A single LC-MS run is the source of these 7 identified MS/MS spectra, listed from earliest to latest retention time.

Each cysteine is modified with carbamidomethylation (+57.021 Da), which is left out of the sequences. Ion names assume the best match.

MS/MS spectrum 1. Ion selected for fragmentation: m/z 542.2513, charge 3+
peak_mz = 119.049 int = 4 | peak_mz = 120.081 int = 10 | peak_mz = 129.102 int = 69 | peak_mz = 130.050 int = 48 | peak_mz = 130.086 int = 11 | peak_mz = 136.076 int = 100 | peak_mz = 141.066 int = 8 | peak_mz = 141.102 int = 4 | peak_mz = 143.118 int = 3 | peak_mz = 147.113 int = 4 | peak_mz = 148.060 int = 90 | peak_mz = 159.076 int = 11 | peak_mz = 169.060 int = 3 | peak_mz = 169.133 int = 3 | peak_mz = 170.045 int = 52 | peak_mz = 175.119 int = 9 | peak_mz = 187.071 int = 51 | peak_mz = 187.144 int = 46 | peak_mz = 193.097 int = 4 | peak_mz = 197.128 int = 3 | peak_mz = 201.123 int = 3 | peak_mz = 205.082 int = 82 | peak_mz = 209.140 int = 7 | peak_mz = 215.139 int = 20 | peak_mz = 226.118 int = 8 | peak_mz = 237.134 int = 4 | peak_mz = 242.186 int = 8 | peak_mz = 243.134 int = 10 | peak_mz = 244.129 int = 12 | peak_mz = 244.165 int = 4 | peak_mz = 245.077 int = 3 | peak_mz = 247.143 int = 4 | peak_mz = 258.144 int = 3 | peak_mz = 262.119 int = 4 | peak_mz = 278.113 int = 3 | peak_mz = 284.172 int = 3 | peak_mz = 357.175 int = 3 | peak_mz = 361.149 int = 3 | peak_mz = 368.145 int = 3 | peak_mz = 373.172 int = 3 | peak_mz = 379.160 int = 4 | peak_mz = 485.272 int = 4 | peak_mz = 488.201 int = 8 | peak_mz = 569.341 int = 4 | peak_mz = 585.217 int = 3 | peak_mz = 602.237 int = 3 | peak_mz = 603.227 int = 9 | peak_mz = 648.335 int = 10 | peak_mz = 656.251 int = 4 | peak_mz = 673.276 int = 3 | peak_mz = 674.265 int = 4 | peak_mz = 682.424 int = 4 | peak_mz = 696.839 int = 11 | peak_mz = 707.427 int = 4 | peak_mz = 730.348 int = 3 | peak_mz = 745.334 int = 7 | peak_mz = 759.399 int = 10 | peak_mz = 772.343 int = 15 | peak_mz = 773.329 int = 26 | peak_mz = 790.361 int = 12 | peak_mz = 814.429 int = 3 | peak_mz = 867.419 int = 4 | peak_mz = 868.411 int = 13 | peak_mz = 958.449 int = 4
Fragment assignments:
148.060,y1
205.082,y2
368.145,y3
244.129,b2
373.172,b3
488.201,b4
603.227,b5
674.265,b6
773.329,b7
130.050,y1-18
187.071,y2-18
226.118,b2-18
585.217,b5-18
656.251,b6-18
745.334,a7
215.139,internal IE-28
242.186,internal KI
243.134,internal IE
245.077,internal DE
278.113,internal GGY
357.175,internal IEGG
136.076,imm(Y)
Best hit: KDEN[Deamidated]DAVKIEGGYGE 0.98
Molecular formula: C68H105N17O29 | Explained intensity: 56% | Measured neutral mass: 1623.732 Da

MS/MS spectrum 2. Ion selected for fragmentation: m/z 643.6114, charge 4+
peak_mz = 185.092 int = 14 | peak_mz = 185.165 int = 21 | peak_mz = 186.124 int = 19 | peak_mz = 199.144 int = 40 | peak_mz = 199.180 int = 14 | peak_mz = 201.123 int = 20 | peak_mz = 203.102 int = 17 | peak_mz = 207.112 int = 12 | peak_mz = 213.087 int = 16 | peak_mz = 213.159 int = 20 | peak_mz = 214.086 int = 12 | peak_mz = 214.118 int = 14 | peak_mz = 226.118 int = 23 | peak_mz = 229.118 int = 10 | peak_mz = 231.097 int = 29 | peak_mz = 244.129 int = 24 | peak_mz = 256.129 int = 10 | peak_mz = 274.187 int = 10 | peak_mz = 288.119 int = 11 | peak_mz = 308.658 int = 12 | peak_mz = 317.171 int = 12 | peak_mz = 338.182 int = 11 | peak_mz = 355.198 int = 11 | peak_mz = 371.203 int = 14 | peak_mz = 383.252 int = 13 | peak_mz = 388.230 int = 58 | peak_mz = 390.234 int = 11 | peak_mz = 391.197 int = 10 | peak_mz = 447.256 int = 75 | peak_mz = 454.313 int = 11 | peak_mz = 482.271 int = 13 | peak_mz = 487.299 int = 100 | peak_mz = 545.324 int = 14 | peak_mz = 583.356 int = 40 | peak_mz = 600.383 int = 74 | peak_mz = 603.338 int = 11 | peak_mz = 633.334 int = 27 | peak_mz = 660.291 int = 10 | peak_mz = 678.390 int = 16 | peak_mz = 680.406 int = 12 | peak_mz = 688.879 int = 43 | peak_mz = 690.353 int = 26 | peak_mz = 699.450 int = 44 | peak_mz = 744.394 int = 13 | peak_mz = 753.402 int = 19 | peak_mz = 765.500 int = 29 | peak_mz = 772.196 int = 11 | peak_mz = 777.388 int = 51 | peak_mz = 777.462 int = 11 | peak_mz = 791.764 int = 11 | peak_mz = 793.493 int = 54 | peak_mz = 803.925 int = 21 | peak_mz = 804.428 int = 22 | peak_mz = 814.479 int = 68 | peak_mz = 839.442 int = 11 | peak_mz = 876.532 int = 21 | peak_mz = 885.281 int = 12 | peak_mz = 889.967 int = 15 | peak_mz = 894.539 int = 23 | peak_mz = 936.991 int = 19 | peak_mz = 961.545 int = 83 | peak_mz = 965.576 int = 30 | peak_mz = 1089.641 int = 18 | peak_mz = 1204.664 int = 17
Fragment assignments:
274.187,y2
388.230,y3
487.299,y4
600.383,y5
699.450,y6
814.479,y7
961.545,y8
1089.641,y9
545.324,y9^2+
1204.664,y10
688.879,y12^2+
753.402,y13^2+
803.925,y14^2+
839.442,y15^2+
889.967,y16^2+
791.764,y21^3+
199.144,b2
454.313,b4
583.356,b5
680.406,b6
793.493,b7
894.539,b8
965.576,b9
936.991,b17^2+
371.203,y3-17
744.394,y13-18^2+
876.532,b8-18
765.500,a7
185.165,internal VL-28
186.124,internal VN-28
203.102,internal TE-28
213.087,internal TE-18
213.159,internal VL
214.118,internal VN
231.097,internal TE
244.129,internal DK
288.119,internal TAD
391.197,internal DKF
482.271,internal VRQ[Deamidated]P
804.428,y14^2+ isotope
Best hit: VVVRQ[Deamidated]PLTATETADKFDVLVNVR 0.99
Molecular formula: C114H191N31O36 | Explained intensity: 72% | Measured neutral mass: 2570.416 Da

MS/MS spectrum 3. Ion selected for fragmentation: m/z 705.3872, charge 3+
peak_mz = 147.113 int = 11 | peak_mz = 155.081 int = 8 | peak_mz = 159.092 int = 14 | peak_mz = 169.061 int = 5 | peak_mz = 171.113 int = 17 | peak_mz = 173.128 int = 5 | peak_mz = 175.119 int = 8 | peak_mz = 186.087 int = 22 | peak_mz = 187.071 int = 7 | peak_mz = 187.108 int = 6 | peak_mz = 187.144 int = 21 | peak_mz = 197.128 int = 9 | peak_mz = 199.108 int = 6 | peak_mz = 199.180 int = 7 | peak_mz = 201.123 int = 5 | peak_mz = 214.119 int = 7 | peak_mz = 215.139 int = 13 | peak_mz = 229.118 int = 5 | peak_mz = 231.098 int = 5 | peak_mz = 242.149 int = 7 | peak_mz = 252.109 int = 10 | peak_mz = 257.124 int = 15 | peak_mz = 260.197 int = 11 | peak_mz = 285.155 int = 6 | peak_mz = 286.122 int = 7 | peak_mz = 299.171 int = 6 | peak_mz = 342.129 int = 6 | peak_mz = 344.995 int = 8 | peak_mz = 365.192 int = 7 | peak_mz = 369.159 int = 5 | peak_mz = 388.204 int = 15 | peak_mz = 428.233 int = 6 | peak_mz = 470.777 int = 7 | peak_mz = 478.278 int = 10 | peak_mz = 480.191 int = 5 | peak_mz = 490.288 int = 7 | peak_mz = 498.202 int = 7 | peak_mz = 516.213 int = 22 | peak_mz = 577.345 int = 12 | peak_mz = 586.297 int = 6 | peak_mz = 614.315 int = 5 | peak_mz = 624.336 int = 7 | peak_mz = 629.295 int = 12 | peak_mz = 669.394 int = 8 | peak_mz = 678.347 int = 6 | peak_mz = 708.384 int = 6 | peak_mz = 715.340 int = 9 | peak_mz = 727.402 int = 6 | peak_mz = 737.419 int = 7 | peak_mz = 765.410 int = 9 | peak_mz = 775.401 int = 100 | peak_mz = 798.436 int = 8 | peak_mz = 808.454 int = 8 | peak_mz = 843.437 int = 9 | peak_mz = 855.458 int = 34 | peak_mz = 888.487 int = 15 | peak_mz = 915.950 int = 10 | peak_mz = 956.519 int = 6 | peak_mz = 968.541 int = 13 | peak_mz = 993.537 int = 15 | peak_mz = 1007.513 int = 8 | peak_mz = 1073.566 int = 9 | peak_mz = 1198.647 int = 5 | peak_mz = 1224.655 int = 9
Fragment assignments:
147.113,y1
624.336,y5
737.419,y6
808.454,y7
993.537,y9
252.109,b2
365.192,b3
478.278,b4
577.345,b5
708.384,b6
765.410,b7
1007.513,b10
Best hit: HNIIVMGAGNLGQALTNYVK selected as M+1 0.99
Molecular formula: C93H153N27O27S | Explained intensity: 16% | Measured neutral mass: 2113.140 Da (M+1 peak)

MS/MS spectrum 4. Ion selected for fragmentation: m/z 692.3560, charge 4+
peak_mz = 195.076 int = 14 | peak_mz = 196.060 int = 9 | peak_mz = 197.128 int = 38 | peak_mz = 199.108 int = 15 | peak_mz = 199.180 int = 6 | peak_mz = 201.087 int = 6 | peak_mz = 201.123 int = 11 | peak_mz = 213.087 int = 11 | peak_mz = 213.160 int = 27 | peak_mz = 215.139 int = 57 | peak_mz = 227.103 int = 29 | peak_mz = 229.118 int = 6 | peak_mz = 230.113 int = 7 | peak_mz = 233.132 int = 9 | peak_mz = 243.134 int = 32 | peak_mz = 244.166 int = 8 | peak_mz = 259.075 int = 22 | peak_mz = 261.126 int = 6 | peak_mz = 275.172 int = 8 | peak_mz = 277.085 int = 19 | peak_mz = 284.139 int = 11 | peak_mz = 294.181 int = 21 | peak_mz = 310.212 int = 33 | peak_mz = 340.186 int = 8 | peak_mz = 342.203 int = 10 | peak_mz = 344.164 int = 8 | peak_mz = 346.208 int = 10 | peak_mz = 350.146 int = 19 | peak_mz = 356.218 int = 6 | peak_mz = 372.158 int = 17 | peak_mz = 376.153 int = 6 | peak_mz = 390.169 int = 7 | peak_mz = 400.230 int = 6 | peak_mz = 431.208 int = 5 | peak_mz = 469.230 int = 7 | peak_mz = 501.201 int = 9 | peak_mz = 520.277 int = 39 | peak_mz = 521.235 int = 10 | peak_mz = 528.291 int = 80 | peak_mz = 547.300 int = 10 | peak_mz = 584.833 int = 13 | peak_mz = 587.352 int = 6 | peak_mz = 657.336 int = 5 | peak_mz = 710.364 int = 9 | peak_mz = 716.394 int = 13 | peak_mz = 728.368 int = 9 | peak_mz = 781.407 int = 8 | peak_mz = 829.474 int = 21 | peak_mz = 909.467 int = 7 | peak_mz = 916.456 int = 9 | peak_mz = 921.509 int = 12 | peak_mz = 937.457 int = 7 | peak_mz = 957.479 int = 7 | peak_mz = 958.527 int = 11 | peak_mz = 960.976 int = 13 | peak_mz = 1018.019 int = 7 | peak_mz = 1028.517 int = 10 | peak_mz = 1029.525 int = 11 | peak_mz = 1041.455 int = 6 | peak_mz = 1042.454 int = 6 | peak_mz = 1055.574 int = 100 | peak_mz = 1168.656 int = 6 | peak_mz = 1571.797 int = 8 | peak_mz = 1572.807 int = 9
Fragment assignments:
294.181,y2
520.277,y4
657.336,y5
728.368,y6
957.479,y8
1028.517,y9
1571.797,y13
960.976,y16^2+
213.160,b2
342.203,b3
710.364,y6-18
1029.525,y9 isotope
1572.807,y13 isotope
Best hit: IVEM[Oxidation]IEIPDHPWFLATQAHPEFK selected as M+2 0.99
Molecular formula: C130H190N30O35S | Explained intensity: 18% | Measured neutral mass: 2765.395 Da (M+2 peak)

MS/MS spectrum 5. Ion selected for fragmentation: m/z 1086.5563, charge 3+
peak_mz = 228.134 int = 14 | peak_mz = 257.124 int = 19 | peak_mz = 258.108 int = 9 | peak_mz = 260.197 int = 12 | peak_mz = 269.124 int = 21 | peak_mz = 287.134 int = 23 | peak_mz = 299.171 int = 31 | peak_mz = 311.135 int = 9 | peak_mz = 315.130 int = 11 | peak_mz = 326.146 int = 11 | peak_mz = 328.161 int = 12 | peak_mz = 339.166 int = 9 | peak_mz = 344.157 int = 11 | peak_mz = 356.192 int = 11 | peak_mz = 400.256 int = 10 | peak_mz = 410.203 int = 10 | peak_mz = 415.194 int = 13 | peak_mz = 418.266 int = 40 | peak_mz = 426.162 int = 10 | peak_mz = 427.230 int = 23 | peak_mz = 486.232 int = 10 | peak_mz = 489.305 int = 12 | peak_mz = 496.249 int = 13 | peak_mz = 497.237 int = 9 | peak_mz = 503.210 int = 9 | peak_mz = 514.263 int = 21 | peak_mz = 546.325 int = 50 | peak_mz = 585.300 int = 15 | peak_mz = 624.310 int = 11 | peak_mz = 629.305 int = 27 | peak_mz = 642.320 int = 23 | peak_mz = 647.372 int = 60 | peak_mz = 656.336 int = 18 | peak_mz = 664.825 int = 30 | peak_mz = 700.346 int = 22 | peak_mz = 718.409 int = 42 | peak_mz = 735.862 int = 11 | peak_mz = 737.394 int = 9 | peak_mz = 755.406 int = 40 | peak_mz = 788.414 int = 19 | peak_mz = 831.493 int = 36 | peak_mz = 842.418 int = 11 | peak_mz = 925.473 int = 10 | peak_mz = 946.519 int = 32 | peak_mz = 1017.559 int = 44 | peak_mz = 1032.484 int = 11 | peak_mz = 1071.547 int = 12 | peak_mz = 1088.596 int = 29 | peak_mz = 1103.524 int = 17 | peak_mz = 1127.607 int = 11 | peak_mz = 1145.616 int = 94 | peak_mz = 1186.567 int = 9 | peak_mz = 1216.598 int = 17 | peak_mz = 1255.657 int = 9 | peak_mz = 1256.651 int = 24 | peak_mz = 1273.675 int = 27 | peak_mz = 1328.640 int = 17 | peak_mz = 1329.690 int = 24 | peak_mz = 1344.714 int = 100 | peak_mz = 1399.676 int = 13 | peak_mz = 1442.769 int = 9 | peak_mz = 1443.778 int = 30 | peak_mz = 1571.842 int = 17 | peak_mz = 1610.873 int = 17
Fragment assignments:
260.197,y2
418.266,y4
489.305,y5
546.325,y6
647.372,y7
718.409,y8
831.493,y9
946.519,y10
1017.559,y11
1088.596,y12
1145.616,y13
1273.675,y14
1344.714,y15
1443.778,y16
1571.842,y17
299.171,b3
356.192,b4
427.230,b5
514.263,b6
642.320,b7
755.406,b8
1071.547,b12
1186.567,b13
1328.640,b15
1399.676,b16
400.256,y4-18
1127.607,y13-18
1255.657,y14-18
1256.651,y14-17
339.166,b4-17
410.203,b5-17
496.249,b6-18
497.237,b6-17
624.310,b7-18
737.394,b8-18
925.473,b10-18
228.134,internal QV
257.124,internal AQG
258.108,internal ADA
269.124,internal ASQ-18
287.134,internal ASQ
315.130,internal GADA
328.161,internal AQGA
344.157,internal QGAS
Best hit: VAQGASQLSTGADAAAAGSAQVAQGAADLATGAGTLK selected as M+1 0.99
Molecular formula: C134H226N42O52 | Explained intensity: 78% | Measured neutral mass: 3256.647 Da (M+1 peak)

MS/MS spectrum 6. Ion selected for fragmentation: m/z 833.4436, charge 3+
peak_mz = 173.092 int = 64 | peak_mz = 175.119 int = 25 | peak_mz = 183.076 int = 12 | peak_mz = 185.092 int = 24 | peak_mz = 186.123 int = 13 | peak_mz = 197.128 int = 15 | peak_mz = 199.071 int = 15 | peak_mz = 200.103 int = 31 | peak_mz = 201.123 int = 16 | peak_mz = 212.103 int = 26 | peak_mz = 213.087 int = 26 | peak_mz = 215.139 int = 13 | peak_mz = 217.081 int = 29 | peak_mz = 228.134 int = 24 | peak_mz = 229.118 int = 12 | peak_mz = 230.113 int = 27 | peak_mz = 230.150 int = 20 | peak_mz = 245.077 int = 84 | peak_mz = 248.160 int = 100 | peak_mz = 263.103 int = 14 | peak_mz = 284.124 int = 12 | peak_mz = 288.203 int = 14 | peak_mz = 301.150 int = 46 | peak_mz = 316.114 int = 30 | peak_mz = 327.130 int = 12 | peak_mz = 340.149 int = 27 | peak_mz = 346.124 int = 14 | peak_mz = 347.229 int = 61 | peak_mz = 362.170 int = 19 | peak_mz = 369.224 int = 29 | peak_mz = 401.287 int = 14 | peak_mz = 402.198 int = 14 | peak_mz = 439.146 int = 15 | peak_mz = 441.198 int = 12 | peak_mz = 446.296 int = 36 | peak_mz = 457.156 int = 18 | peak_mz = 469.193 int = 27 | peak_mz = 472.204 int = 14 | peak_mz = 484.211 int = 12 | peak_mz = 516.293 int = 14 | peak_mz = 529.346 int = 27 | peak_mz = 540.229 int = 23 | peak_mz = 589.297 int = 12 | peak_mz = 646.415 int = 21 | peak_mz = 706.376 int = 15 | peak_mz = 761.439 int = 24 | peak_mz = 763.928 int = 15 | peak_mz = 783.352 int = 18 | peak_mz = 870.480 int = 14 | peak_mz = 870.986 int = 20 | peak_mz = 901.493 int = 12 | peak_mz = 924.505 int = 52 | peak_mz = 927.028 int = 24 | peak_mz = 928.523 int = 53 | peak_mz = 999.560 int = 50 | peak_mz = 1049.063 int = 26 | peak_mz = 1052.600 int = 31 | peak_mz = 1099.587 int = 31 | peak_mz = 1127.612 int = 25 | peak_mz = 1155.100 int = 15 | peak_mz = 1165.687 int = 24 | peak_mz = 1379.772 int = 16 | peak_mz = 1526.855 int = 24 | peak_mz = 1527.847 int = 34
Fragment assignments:
248.160,y2
347.229,y3
446.296,y4
646.415,y6
761.439,y7
924.505,y8
1052.600,y9
1165.687,y10
1379.772,y12
1526.855,y13
763.928,y13^2+
870.480,y15^2+
927.028,y16^2+
1049.063,y18^2+
1099.587,y19^2+
173.092,b2
301.150,b3
402.198,b4
230.150,y2-18
215.139,y4-17^2+
1155.100,y20-17^2+
284.124,b3-17
199.071,internal TN[Deamidated]-18
200.103,internal AQ
201.123,internal TV
212.103,internal QT-18
217.081,internal TN[Deamidated]
228.134,internal LN
230.113,internal QT
245.077,internal N[Deamidated]E
263.103,internal FD
346.124,internal TN[Deamidated]E
362.170,internal VFD
472.204,internal N[Deamidated]ELN
870.986,y15^2+ isotope
1527.847,y13 isotope
Best hit: TAQTN[Deamidated]ELNVFDVLKYDTVVVTK 0.90
Molecular formula: C112H180N26O38 | Explained intensity: 64% | Measured neutral mass: 2497.309 Da

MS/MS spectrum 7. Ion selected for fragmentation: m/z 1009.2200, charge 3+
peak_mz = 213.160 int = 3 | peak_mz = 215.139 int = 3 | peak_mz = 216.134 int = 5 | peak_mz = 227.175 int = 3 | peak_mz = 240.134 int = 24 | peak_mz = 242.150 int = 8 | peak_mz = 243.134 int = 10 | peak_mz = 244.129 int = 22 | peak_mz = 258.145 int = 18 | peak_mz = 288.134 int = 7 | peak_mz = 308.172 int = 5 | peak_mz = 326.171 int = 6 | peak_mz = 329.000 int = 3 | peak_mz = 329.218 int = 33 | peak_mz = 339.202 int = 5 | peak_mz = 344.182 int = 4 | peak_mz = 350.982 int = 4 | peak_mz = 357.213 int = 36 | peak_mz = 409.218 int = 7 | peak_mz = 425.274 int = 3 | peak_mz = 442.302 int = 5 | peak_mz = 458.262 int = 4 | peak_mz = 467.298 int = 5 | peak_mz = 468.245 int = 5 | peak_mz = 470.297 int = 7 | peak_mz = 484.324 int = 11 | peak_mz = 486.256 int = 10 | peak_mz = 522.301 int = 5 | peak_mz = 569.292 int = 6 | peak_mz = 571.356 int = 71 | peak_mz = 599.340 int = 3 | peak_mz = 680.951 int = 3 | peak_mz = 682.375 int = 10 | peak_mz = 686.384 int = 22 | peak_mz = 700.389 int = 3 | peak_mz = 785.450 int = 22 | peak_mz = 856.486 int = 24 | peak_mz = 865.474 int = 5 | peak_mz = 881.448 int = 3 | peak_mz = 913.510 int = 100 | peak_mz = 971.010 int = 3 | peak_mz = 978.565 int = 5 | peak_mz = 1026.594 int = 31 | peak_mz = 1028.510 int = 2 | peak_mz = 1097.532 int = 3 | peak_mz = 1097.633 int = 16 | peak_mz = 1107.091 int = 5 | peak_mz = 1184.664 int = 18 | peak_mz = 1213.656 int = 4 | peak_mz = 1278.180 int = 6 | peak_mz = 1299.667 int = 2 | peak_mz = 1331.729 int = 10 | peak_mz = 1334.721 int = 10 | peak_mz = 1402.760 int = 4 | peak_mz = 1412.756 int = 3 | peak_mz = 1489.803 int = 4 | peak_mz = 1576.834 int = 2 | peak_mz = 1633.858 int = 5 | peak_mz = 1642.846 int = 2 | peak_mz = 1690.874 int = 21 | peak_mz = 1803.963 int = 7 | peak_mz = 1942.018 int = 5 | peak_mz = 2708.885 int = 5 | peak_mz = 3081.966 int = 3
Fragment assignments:
484.324,y4
571.356,y5
686.384,y6
785.450,y7
856.486,y8
913.510,y9
1026.594,y10
1097.633,y11
1184.664,y12
1331.729,y13
1402.760,y14
1489.803,y15
1576.834,y16
1633.858,y17
1690.874,y18
1803.963,y19
971.010,y20^2+
1213.656,y25^2+
1278.180,y26^2+
1334.721,y27^2+
1412.756,y29^2+
258.145,b3
357.213,b4
470.297,b5
599.340,b6
700.389,b7
467.298,y4-17
240.134,b3-18
339.202,b4-18
682.375,b7-18
329.218,a4
442.302,a5
213.160,internal VL
215.139,internal TI
242.150,internal AIG
243.134,internal LE
244.129,internal SGV
308.172,internal GLH
326.171,internal LET-18
344.182,internal LET
409.218,internal TGLH
Best hit: ISGVLETITGLHIGGSSAFSAIGAVDSPVIR selected as M+1 0.99
Molecular formula: C134H222N36O43 | Explained intensity: 86% | Measured neutral mass: 3024.638 Da (M+1 peak)

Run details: The sample was obtained from Roseburia intestinalis L1-82. Experimental condition: strain: L1-82; genome: PRJNA30005; medium: YCFA with 0.5% acetylated galactoglucomannan; time: mid-exponential phase. Peptides were produced with trypsin as the protease. Peptides were fragmented with HCD and the spectra were recorded on Q Exactive.